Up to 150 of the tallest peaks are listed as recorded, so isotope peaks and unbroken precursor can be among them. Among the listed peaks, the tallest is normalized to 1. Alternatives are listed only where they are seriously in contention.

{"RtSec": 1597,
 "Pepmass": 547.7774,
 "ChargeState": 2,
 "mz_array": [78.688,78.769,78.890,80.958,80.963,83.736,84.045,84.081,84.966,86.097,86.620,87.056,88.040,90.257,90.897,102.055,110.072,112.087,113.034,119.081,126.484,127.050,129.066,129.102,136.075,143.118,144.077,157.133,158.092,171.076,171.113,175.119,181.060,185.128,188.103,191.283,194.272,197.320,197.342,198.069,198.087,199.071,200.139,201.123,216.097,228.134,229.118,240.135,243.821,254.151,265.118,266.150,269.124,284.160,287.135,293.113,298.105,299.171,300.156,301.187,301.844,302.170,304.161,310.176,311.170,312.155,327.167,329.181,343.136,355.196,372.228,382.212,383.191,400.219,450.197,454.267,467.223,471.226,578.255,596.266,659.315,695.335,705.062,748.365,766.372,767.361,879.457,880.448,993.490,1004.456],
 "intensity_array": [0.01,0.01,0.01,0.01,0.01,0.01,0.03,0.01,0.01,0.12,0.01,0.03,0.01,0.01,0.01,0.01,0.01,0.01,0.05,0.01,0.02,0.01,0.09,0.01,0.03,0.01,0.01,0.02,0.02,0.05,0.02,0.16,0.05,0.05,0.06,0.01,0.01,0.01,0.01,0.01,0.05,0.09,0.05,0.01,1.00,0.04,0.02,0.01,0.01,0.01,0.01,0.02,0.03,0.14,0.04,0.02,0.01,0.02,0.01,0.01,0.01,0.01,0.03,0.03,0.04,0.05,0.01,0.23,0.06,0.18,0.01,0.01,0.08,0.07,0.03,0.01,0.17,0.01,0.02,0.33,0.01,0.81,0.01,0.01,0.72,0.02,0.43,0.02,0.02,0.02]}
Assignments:
175.119 → y1 +R
304.161 → y2 +E
467.223 → y3 +Y
596.266 → y4 +E
695.335 → y5 +V
766.372 → y6 +A
879.457 → y7 +L
993.490 → y8 +N
216.097 → b2 +TN
329.181 → b3 +L
400.219 → b4 +A
158.092 → y1-NH3
287.135 → y2-NH3
450.197 → y3-NH3
578.255 → y4-H2O
748.365 → y6-H2O
198.087 → b2-H2O
199.071 → b2-NH3
311.170 → b3-H2O
312.155 → b3-NH3
382.212 → b4-H2O
383.191 → b4-NH3
188.103 → a2
301.187 → a3
143.118 → int(AV-CO)
157.133 → int(LA-CO)
171.113 → int(AV)
185.128 → int(LA)
200.139 → int(NL-CO)
201.123 → int(VE-CO)
228.134 → int(NL)
229.118 → int(VE)
265.118 → int(EY-CO)
293.113 → int(EY)
299.171 → int(NLA)
300.156 → int(AVE)
84.045 → immonium E-H2O
86.097 → immonium L/I
87.056 → immonium N
102.055 → immonium E
112.087 → immonium R-NH3
136.075 → immonium Y
Ranking:
#1 TNLAVEYER [near certain, 99%]
Modified residues: none; Matched intensity: 82%; Backbone bonds with an ion: 8 of 8; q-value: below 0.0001; Source protein: CRAL-TRIO domain-containing protein (SMACR_03703, A0A8S9A4I2); Protein positions: 143-151; Observed mass: 1093.540 Da; Termini: one end was not made by the enzyme

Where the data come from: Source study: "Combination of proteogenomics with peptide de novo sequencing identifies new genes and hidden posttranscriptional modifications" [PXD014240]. Sample organism: Sordaria macrospora. Sample conditions: strain: R19027 (wild type); genotype: wild type; genome: PRJNA391581; material: mycelium; time: 7 days; medium: BMM liquid medium; method: trypsin digestion, pH 8. Cleaved with trypsin.